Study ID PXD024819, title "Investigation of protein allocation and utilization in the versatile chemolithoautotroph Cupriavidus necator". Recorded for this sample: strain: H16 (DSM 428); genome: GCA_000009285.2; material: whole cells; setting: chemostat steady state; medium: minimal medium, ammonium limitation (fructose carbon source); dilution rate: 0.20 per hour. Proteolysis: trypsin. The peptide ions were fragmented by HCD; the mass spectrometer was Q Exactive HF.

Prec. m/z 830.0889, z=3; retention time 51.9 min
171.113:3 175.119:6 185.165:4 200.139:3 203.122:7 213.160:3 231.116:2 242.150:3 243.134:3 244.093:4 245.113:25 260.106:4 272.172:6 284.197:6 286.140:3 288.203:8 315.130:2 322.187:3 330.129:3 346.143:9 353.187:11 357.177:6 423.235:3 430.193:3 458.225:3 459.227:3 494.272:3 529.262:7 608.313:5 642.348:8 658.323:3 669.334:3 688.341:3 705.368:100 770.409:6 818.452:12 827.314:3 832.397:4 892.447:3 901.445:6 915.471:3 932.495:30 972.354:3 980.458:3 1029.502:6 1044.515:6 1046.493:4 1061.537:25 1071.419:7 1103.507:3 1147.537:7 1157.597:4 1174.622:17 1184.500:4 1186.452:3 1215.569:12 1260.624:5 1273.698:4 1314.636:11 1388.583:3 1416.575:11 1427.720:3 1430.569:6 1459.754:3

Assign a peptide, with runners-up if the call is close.
AKDDVIQMQGEVLENLPNATFR, 99%

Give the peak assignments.
y1	175.119
internal VI-CO	185.165
b2	200.139
internal VI	213.160
internal IQ	242.150
internal LE	243.134
internal EN	244.093
internal QM	260.106
internal GEV	286.140
internal QGE	315.130
y2	322.187
internal DDV	330.129
y6++	353.187
internal LEN	357.177
y3	423.235
b4	430.193
internal KDDV	458.225
y4	494.272
b5	529.262
y5	608.313
b6	642.348
y6-NH3	688.341
y6	705.368
b7	770.409
y7	818.452
b16++	892.447
b8	901.445
y8-NH3	915.471
y8	932.495
b9	1029.502
y9-NH3	1044.515
y9	1061.537
y10-NH3	1157.597
y10	1174.622
b11	1215.569
y11	1273.698
b12	1314.636
b13	1427.720
y13	1459.754
Likely interfering peptide: VMDMLVEDHWC[Carbamidomethyl]PE (2+, m/z 830.84): b2 231.116, y2 245.113, b3 346.143, y7 972.354, y8 1071.419, y9 1184.500, b11 1416.575, y11 1430.569